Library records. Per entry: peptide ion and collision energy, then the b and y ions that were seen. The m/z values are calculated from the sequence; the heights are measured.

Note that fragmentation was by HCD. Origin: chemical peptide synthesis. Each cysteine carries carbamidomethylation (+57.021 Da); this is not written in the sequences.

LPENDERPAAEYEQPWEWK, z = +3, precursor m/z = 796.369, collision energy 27
[
Mz:1088.982, int:100, id:y17++
Mz:745.367, int:87, id:y5
Mz:1024.461, int:79, id:y16++
Mz:333.192, int:77, id:y2
Mz:1137.509, int:63, id:y18++
Mz:909.926, int:48, id:y14++
Mz:211.144, int:31, id:b2
Mz:821.871, int:29, id:b14++
Mz:757.842, int:22, id:b13++
Mz:611.789, int:20, id:b11++
Mz:1002.468, int:19, id:y7
Mz:873.425, int:19, id:y6
Mz:569.257, int:18, id:b5
Mz:967.439, int:18, id:y15++
Mz:1165.531, int:17, id:y8
Mz:1027.958, int:17, id:b17++
Mz:340.187, int:16, id:b3
Mz:147.113, int:16, id:y1
Mz:462.235, int:15, id:y3
Mz:693.320, int:11, id:b12++
Mz:373.187, int:11, id:y5++
Mz:845.405, int:10, id:y13++
Mz:963.437, int:8, id:b16++
Mz:547.267, int:7, id:b10++
Mz:1642.734, int:7, id:b14
Mz:648.314, int:7, id:y4
Mz:1222.570, int:7, id:b11
Mz:767.354, int:7, id:y12++
Mz:583.269, int:5, id:y8++
Mz:427.704, int:5, id:b7++
Mz:1514.676, int:5, id:b13
Mz:854.400, int:5, id:b7
Mz:511.749, int:4, id:b9++
Mz:454.230, int:4, id:b4
Mz:1294.574, int:4, id:y9
Mz:1365.611, int:4, id:y10
Mz:1533.701, int:3, id:y12
Mz:1120.998, int:3, id:b18++
Mz:1022.490, int:3, id:b9
Mz:698.299, int:2, id:b6
Mz:870.397, int:2, id:b15++
]

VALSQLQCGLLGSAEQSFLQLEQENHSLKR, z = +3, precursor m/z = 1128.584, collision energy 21
[
Mz:1101.051, int:100, id:y19++
Mz:1386.690, int:71, id:y24++
Mz:1072.540, int:58, id:y18++
Mz:1322.661, int:57, id:y23++
Mz:1242.646, int:53, id:y22++
Mz:1443.232, int:41, id:y25++
Mz:1157.593, int:41, id:y20++
Mz:1183.650, int:26, id:b11
Mz:1070.566, int:17, id:b10
Mz:740.430, int:17, id:b7
Mz:1441.211, int:15, id:b26++
Mz:612.372, int:13, id:b6
Mz:499.287, int:11, id:b5
Mz:627.333, int:7, id:y10++
Mz:1029.024, int:7, id:y17++
Mz:1507.262, int:6, id:y26++
Mz:900.461, int:6, id:b8
Mz:691.363, int:5, id:y11++
Mz:1214.135, int:5, id:y21++
Mz:171.113, int:5, id:b2
Mz:993.506, int:5, id:y16++
Mz:506.270, int:5, id:y8++
Mz:284.197, int:5, id:b3
Mz:864.955, int:4, id:y14++
Mz:175.119, int:4, id:y1
Mz:1011.533, int:4, id:y8
Mz:371.229, int:4, id:b4
Mz:821.439, int:3, id:y13++
]

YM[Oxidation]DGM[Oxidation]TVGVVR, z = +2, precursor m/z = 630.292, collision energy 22
[
Mz:949.477, int:100, id:y9
Mz:311.106, int:46, id:b2
Mz:430.277, int:43, id:y4
Mz:548.760, int:25, id:y10++
Mz:274.187, int:21, id:y2
Mz:834.450, int:19, id:y8
Mz:426.133, int:17, id:b3
Mz:175.119, int:14, id:y1
Mz:529.346, int:13, id:y5
Mz:830.306, int:13, id:b7
Mz:986.396, int:7, id:b9
Mz:777.429, int:6, id:y7
Mz:731.237, int:5, id:b6
Mz:1085.464, int:5, id:b10
Mz:483.154, int:4, id:b4
Mz:373.256, int:3, id:y3
Mz:1096.513, int:2, id:y10
]

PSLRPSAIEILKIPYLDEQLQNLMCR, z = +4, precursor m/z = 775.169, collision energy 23
[
Mz:821.376, int:100, id:y6
Mz:693.317, int:88, id:y5
Mz:466.190, int:73, id:y3
Mz:722.072, int:71, id:b19+++
Mz:709.940, int:57, id:b13++
Mz:1082.604, int:56, id:b19++
Mz:679.386, int:47, id:b18+++
Mz:878.162, int:43, id:b23+++
Mz:335.150, int:41, id:y2
Mz:934.460, int:39, id:y7
Mz:896.540, int:37, id:b16++
Mz:759.767, int:37, id:b20+++
Mz:579.274, int:35, id:y4
Mz:1018.575, int:35, id:b18++
Mz:954.054, int:34, id:b17++
Mz:467.733, int:28, id:y7++
Mz:175.119, int:27, id:y1
Mz:411.191, int:23, id:y6++
Mz:839.998, int:22, id:b15++
Mz:532.809, int:20, id:b10++
Mz:636.372, int:20, id:b17+++
Mz:653.398, int:20, id:b12++
Mz:589.351, int:17, id:b11++
Mz:1139.146, int:17, id:b20++
Mz:476.267, int:15, id:b9++
Mz:531.763, int:12, id:y8++
Mz:802.453, int:11, id:b21+++
Mz:598.029, int:7, id:b16+++
Mz:709.399, int:6, id:b7
Mz:1074.071, int:6, id:y17++
Mz:951.526, int:6, id:b9
Mz:1064.610, int:6, id:b10
Mz:411.745, int:5, id:b8++
Mz:921.842, int:5, id:b24+++
Mz:1017.529, int:5, id:y16++
Mz:596.284, int:4, id:y9++
Mz:560.335, int:4, id:b15+++
]

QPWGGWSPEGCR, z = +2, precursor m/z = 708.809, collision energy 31
[
Mz:705.298, int:100, id:y6
Mz:618.266, int:85, id:y5
Mz:1191.500, int:77, id:y10
Mz:1005.421, int:68, id:y9
Mz:891.378, int:34, id:y7
Mz:948.399, int:34, id:y8
Mz:392.171, int:31, id:y3
Mz:175.119, int:14, id:y1
Mz:644.780, int:4, id:y11++
Mz:596.254, int:4, id:y10++
Mz:521.214, int:3, id:y4
Mz:412.198, int:3, id:b3
Mz:226.119, int:3, id:b2
]

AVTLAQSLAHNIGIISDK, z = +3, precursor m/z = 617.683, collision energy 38
[
Mz:171.113, int:100, id:b2
Mz:349.172, int:92, id:y3
Mz:147.113, int:75, id:y1
Mz:272.160, int:45, id:b3
Mz:632.361, int:43, id:y6
Mz:462.256, int:42, id:y4
Mz:262.140, int:38, id:y2
Mz:996.547, int:28, id:y9
Mz:745.445, int:26, id:y7
Mz:498.777, int:26, id:y9++
Mz:733.902, int:25, id:y14++
Mz:634.354, int:22, id:y12++
Mz:859.488, int:22, id:y8
Mz:1067.584, int:18, id:y10
Mz:1267.700, int:17, id:y12
Mz:698.383, int:16, id:y13++
Mz:855.493, int:16, id:b9
Mz:790.444, int:14, id:y15++
Mz:840.968, int:12, id:y16++
]

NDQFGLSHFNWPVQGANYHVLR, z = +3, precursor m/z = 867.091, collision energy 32
[
Mz:1057.554, int:100, id:y9
Mz:929.495, int:100, id:y8
Mz:1253.675, int:79, id:y11
Mz:358.136, int:42, id:b3
Mz:1156.622, int:31, id:y10
Mz:1160.512, int:31, id:b10
Mz:627.341, int:26, id:y11++
Mz:230.077, int:24, id:b2
Mz:1346.591, int:23, id:b11
Mz:801.437, int:22, id:y6
Mz:524.330, int:21, id:y4
Mz:175.119, int:16, id:y1
Mz:872.474, int:16, id:y7
Mz:687.394, int:14, id:y5
Mz:288.203, int:14, id:y2
Mz:387.271, int:13, id:y3
Mz:1121.569, int:12, id:y19++
Mz:1046.469, int:10, id:b9
Mz:1553.797, int:10, id:y13
Mz:1048.035, int:8, id:y18++
Mz:1439.754, int:8, id:y12
Mz:505.204, int:8, id:b4
Mz:529.281, int:7, id:y9++
Mz:720.381, int:7, id:y12++
Mz:962.982, int:5, id:y16++
Mz:465.251, int:5, id:y8++
Mz:1700.866, int:5, id:y14
Mz:899.401, int:5, id:b8
Mz:722.326, int:4, id:b12++
Mz:578.815, int:4, id:y10++
Mz:673.799, int:4, id:b11++
Mz:919.466, int:4, id:y15++
Mz:401.222, int:4, id:y6++
Mz:562.226, int:3, id:b5
Mz:436.741, int:3, id:y7++
Mz:1542.712, int:3, id:b13
Mz:262.669, int:3, id:y4++
Mz:580.760, int:3, id:b10++
Mz:1185.598, int:3, id:y20++
Mz:675.310, int:2, id:b6
Mz:762.342, int:2, id:b7
Mz:344.200, int:1, id:y5++
]

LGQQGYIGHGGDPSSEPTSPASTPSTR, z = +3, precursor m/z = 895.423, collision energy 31
[
Mz:816.421, int:100, id:y8
Mz:1101.553, int:79, id:y11
Mz:903.453, int:37, id:y9
Mz:817.420, int:36, id:b8
Mz:551.280, int:33, id:y11++
Mz:460.251, int:25, id:y4
Mz:1183.549, int:25, id:b12
Mz:408.714, int:24, id:y8++
Mz:648.331, int:22, id:y6
Mz:1004.501, int:19, id:y10
Mz:1583.708, int:18, id:b16
Mz:299.171, int:15, id:b3
Mz:719.368, int:13, id:y7
Mz:171.113, int:12, id:b2
Mz:561.299, int:10, id:y5
Mz:452.230, int:9, id:y9++
Mz:1129.520, int:8, id:y23++
Mz:1501.713, int:8, id:y15
Mz:427.230, int:8, id:b4
Mz:954.479, int:8, id:b9
Mz:1317.628, int:7, id:y13
Mz:1230.596, int:6, id:y12
Mz:751.360, int:6, id:y15++
Mz:792.358, int:5, id:b16++
Mz:175.119, int:5, id:y1
Mz:962.935, int:5, id:y20++
Mz:592.278, int:5, id:b12++
Mz:647.315, int:4, id:b6
Mz:1011.501, int:3, id:b10
Mz:1367.634, int:3, id:b14
Mz:934.924, int:3, id:b19++
Mz:1193.549, int:3, id:y24++
Mz:1454.666, int:3, id:b15
Mz:760.399, int:3, id:b7
Mz:684.321, int:3, id:b14++
Mz:934.424, int:3, id:y19++
Mz:1019.477, int:2, id:y21++
Mz:276.167, int:2, id:y2
Mz:891.408, int:2, id:b18++
Mz:727.837, int:2, id:b15++
Mz:182.103, int:1, id:y3++
]

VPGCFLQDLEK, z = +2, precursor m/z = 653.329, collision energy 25
[
Mz:603.795, int:100, id:y10++
Mz:1109.530, int:10, id:y9
Mz:892.477, int:5, id:y7
Mz:197.128, int:4, id:b2
Mz:389.239, int:4, id:y3
Mz:147.113, int:4, id:y1
Mz:745.409, int:3, id:y6
Mz:917.419, int:3, id:b8
Mz:632.325, int:3, id:y5
Mz:1206.582, int:3, id:y10
Mz:276.155, int:2, id:y2
Mz:1159.545, int:2, id:b10
Mz:414.181, int:2, id:b4
Mz:504.266, int:2, id:y4
Mz:1052.508, int:2, id:y8
Mz:674.333, int:1, id:b6
Mz:561.249, int:1, id:b5
Mz:1030.503, int:1, id:b9
Mz:555.268, int:1, id:y9++
Mz:254.150, int:1, id:b3
Mz:526.758, int:1, id:y8++
Mz:802.392, int:1, id:b7
Mz:446.742, int:1, id:y7++
]

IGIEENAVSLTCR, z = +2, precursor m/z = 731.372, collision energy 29
[
Mz:636.313, int:100, id:y5
Mz:735.382, int:71, id:y6
Mz:920.462, int:62, id:y8
Mz:1049.504, int:55, id:y9
Mz:1178.547, int:51, id:y10
Mz:806.419, int:46, id:y7
Mz:171.113, int:46, id:b2
Mz:175.119, int:45, id:y1
Mz:436.197, int:29, id:y3
Mz:549.281, int:25, id:y4
Mz:727.362, int:24, id:b7
Mz:913.463, int:18, id:b9
Mz:284.197, int:17, id:b3
Mz:1348.653, int:16, id:y12
Mz:656.325, int:12, id:b6
Mz:335.150, int:12, id:y2
Mz:413.239, int:11, id:b4
Mz:525.256, int:11, id:y9++
Mz:826.430, int:10, id:b8
Mz:646.319, int:8, id:y11++
Mz:542.282, int:7, id:b5
]